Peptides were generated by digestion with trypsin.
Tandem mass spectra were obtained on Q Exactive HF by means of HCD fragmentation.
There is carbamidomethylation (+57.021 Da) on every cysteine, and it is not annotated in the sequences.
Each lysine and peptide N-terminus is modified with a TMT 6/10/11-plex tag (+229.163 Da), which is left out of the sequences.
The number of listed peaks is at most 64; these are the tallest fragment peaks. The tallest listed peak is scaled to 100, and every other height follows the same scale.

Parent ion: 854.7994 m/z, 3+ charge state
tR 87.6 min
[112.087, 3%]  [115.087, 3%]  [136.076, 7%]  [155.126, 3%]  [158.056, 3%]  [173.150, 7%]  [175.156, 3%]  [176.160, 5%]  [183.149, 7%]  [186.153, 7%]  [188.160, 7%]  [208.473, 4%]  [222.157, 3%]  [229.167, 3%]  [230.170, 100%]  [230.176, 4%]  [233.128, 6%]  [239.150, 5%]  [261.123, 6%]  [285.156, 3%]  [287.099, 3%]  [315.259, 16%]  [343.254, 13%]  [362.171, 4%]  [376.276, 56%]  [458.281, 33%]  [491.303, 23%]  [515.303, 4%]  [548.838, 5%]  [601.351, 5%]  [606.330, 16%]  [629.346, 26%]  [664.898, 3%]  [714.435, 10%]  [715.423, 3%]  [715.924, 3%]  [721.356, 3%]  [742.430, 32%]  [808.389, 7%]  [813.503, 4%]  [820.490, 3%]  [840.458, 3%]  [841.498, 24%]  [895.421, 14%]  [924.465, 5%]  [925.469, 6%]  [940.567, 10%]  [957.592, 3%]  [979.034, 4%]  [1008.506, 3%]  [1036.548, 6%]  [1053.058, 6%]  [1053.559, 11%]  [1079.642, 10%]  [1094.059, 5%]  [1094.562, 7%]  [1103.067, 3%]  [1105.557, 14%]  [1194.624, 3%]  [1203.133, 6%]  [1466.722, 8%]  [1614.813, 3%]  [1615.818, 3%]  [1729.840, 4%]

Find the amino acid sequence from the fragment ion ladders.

Neutral precursor mass: 2561.376 Da, from m/z 854.7994 at charge 3+.

y ions read from the C-terminal end; the starting point is water plus a proton (19.018):
y1 376.276: +357.258 = K(+229.16)
y2 491.303: +115.027 = D
y3 606.330: +115.027 = D
y4 721.356: +115.026 = D
y5 808.389: +87.033 = S
y6 895.421: +87.032 = S
y7 1008.506: +113.085 = L/I
y8 1105.557: +97.051 = P
y 1466.722: +361.165 = an open gap
From the end of the y ladder to the whole peptide (MH+): 1095.66 = an open gap

b ions, from the N-terminus, starting at a proton (1.007):
b1 343.254: +342.247 = L/I with the terminal +229.16
b2 458.281: +115.027 = D
b3 515.303: +57.022 = G
b4 629.346: +114.043 = N
b5 742.430: +113.084 = L/I
b6 841.498: +99.068 = V
b7 940.567: +99.069 = V

The complement of y 1466.722 lies 156.10 from b 940.567: R

The steps fix LDGNLVVR[gap 361.165]PLSSDDDK, where a mass stands for residues that they leave open. L stands for leucine or isoleucine, which have the same mass.

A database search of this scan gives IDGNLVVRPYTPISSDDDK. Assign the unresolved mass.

361.165 = PYT (calculated 361.164)
Calculated mass 2561.374 Da; observed 2561.376 Da.

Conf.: secure
Peak labels: {"376.276": "y(1)", "491.303": "y(2)", "606.330": "y(3)", "721.356": "y(4)", "808.389": "y(5)", "895.421": "y(6)", "1008.506": "y(7)", "1105.557": "y(8)", "1466.722": "y(11)", "1053.058": "y(17)++", "343.254": "b(1)", "458.281": "b(2)", "515.303": "b(3)", "629.346": "b(4)", "742.430": "b(5)", "841.498": "b(6)", "940.567": "b(7)", "548.838": "b(8)++", "979.034": "b(16)++", "1036.548": "b(17)++", "1094.059": "b(18)++", "1079.642": "b(8)-NH3", "315.259": "a(1)", "601.351": "a(4)", "714.435": "a(5)", "813.503": "a(6)", "233.128": "internal PY-CO", "261.123": "internal PY", "285.156": "internal GNL", "287.099": "internal DGN", "362.171": "internal PYT", "112.087": "imm R-NH3", "136.076": "imm Y", "230.170": "tag ion", "1053.559": "y(17)++ 13C", "1094.562": "b(18)++ 13C"}